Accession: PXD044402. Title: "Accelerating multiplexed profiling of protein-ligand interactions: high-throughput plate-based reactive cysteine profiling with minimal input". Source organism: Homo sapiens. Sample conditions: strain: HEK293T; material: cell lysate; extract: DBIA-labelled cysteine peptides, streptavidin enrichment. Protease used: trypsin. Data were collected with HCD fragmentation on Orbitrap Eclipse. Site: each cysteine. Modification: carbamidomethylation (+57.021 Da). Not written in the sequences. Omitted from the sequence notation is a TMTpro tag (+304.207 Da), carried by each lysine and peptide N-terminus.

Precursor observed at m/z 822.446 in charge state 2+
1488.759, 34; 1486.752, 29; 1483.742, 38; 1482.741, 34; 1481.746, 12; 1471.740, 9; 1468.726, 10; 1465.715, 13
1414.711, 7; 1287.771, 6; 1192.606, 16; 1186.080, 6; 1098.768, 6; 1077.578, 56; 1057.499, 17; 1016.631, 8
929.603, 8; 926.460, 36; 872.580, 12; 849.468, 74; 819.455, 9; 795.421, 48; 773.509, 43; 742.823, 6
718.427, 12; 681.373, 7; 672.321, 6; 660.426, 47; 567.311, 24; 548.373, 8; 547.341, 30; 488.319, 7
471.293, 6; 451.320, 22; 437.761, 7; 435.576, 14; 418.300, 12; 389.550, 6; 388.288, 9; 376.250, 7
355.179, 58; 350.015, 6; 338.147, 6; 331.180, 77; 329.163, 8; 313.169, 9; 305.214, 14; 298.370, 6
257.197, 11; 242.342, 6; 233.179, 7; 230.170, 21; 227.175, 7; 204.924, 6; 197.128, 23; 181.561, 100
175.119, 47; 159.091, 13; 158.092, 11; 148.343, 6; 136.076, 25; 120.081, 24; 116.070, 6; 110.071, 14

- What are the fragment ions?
  849.47 (y7+); 1077.58 (y9+); 795.42 (b4+); 175.12 (y1+); 926.46 (b5+); 120.08 (imm F); 567.31 (b2+); 1057.50 (b6+); 1192.61 (y10+); 305.21 (cleaved tag); 718.43 (y6+); 158.09 (y1-NH3+); 488.32 (y4+); 471.29 (y4-NH3+)

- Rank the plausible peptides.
  FDIDMMVSLLR (0.99)